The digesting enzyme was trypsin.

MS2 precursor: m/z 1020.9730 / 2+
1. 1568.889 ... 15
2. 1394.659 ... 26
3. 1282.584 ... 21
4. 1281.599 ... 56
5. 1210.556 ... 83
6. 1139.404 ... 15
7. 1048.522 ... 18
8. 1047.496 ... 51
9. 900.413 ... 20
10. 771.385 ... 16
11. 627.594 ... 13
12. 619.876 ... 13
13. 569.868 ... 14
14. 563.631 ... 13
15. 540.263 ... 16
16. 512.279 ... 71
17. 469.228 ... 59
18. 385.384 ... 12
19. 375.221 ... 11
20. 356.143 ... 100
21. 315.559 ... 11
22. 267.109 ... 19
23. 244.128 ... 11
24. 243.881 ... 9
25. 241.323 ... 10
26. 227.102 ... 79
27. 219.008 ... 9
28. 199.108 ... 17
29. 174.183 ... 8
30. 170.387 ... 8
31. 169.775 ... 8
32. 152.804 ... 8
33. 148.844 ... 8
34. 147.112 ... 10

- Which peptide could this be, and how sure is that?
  {"AGYPEELAYFEC[Carbamidomethyl]VHEVK": "99%"}

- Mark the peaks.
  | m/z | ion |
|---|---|
| 147.112 | y1 |
| 199.108 | internal-PE-CO |
| 227.102 | internal-PE |
| 267.109 | internal-HE |
| 356.143 | internal-PEE |
| 375.221 | y3 |
| 469.228 | internal-PEEL |
| 512.279 | y4 |
| 540.263 | internal-PEELA |
| 771.385 | y6 |
| 900.413 | y7 |
| 1047.496 | y8 |
| 1210.556 | y9 |
| 1281.599 | y10 |
| 1394.659 | y11 |